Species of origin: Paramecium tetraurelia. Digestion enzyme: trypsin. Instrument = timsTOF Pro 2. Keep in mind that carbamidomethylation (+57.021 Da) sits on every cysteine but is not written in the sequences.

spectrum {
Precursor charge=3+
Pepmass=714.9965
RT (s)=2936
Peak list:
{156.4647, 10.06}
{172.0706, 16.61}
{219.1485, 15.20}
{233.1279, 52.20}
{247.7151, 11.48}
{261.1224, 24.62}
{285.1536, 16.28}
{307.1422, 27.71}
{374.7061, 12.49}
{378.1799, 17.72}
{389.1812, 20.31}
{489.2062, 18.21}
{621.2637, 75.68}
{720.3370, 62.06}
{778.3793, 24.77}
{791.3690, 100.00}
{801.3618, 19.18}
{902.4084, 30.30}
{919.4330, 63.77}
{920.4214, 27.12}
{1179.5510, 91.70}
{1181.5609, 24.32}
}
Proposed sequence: NGLTTQDAYPYQAVDQACK 99%
Calculated mass: 2141.9688 Da | Mass error: -0.5 ppm | Explained intensity: 84% | Source protein: cathepsin L (GSPATT00001018001, A0CKI7) | Position in protein: 193-211
Annotated peaks: y2+ at 307.14; y3+ at 378.18; y5+ at 621.26; y6+ at 720.34; y7+ at 791.37; y8+ at 919.43; y10+ at 1179.55; b2+ at 172.07; b3+ at 285.15; b8+ at 801.36; y4-NH3+ at 489.21; y8-NH3+ at 902.41; int YP-CO at 233.13; int YP at 261.12; int PYQ at 389.18